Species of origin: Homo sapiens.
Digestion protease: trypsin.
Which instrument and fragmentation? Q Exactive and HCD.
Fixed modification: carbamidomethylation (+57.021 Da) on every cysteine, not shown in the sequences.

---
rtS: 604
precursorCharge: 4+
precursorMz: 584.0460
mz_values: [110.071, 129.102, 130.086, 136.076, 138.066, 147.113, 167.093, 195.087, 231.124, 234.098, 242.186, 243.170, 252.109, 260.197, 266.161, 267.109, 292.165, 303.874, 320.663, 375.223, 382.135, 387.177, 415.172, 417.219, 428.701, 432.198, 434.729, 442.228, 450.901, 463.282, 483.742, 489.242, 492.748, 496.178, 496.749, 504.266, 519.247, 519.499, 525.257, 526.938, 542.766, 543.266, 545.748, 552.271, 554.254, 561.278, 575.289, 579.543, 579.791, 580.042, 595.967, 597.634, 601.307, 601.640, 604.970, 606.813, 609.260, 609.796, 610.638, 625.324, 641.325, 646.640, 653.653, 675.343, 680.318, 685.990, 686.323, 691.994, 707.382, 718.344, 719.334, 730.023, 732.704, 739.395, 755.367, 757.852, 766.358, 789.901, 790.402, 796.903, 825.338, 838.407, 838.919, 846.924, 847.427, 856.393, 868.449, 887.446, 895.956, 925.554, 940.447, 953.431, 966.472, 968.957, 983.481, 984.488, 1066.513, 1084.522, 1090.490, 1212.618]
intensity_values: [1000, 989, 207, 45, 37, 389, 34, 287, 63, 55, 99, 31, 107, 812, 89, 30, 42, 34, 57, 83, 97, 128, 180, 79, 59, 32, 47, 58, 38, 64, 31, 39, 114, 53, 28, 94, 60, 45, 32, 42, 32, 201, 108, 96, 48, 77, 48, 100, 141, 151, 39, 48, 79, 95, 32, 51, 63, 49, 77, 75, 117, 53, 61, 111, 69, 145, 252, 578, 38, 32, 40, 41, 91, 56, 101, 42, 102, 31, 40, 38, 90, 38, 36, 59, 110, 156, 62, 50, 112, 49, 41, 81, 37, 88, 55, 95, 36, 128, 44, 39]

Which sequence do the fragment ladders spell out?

Precursor: m/z 584.0460; charge: 4+; neutral mass: 2332.155 Da.

Here is the y series, read from the C-terminus and starting from water plus a proton (19.018):
y1 147.113: +128.095 = K
y2 260.197: +113.084 = L/I
y3 375.223: +115.026 = a gap consistent with D
y4 504.266: +129.043 = E
y5 641.325: +137.059 = H
y6 755.367: +114.042 = N
y7 868.449: +113.082 = L/I
y8 983.481: +115.032 = D
y9 1084.522: +101.041 = T
y10 1212.618: +128.096 = K
Remaining mass between the last y ion and MH+: 1120.54 = a stretch that the mass alone does not identify

The b-ion series, read from the N-terminus, with a start of 1.007 (one proton):
b2 195.087: +194.080 = maybe G + H; order not shown
b3 252.109: +57.022 = G
b4 415.172: +163.063 = Y
b5 543.266: +128.094 = K
b(n) 856.393: +313.127 = a stretch that the mass alone does not identify
b(n) 984.488: +128.095 = K

Between the cleavages of b 984.488 and y 1212.618, by the precursor mass: 137.06 = H

Reading, N- to C-terminus: {194.080}GYK{313.127}KHKTDLNHE{115.026}LK (unresolved stretches are given as masses). Read L as L or I.

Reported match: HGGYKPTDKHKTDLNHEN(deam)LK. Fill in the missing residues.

- HG: calculated 194.080, observed 194.080
- PTD: calculated 313.127, observed 313.127
- N(deam): calculated 115.027, observed 115.026
Calculated mass 2332.156 Da; observed 2332.155 Da.

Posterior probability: 0.99
Explained peaks: 147.113 is y1+ +K, 260.197 is y2+ +L, 375.223 is y3+ +N(deam), 504.266 is y4+ +E, 641.325 is y5+ +H, 755.367 is y6+ +N, 868.449 is y7+ +L, 434.729 is y7++, 983.481 is y8+ +D, 1084.522 is y9+ +T, 542.766 is y9++, 1212.618 is y10+ +K, 606.813 is y10++, 675.343 is y11++ +H, 739.395 is y12++ +K, 796.903 is y13++ +D, 847.427 is y14++ +T, 895.956 is y15++ +P, 597.634 is y15+++, 732.704 is y19+++, 195.087 is b2+ +HG, 252.109 is b3+ +G, 415.172 is b4+ +Y, 543.266 is b5+ +K, 320.663 is b6++ +P, 856.393 is b8+ +TD, 428.701 is b8++, 984.488 is b9+ +K, 492.748 is b9++, 561.278 is b10++ +H, 625.324 is b11++ +K, 417.219 is b11+++, 450.901 is b12+++ +T, 489.242 is b13+++ +D, 789.901 is b14++ +L, 526.938 is b14+++, 846.924 is b15++ +N, 610.638 is b16+++ +H, 653.653 is b17+++ +E, 691.994 is b18+++ +N(deam), 129.102 is y1-H2O+, 130.086 is y1-NH3+, 242.186 is y2-H2O+, 243.170 is y2-NH3+, 1066.513 is y9-H2O+, 838.919 is y14-NH3++, 887.446 is y15-NH3++, 234.098 is b3-H2O+, 525.257 is b5-H2O+, 966.472 is b9-H2O+, 483.742 is b9-H2O++, 552.271 is b10-H2O++, 838.407 is b15-NH3++, 167.093 is a2+, 387.177 is a4+, 579.543 is precursor-H2O++++, 579.791 is precursor-NH3++++, 266.161 is int(KH), 267.109 is int(HE), 292.165 is int(YK), 382.135 is int(HEN(deam)), 442.228 is int(KPTD), 496.178 is int(NHEN(deam)), 707.382 is int(PTDKHK), 110.071 is imm. H, 136.076 is imm. Y, 580.042 is precursor-NH3++++ isotope, 790.402 is b14++ isotope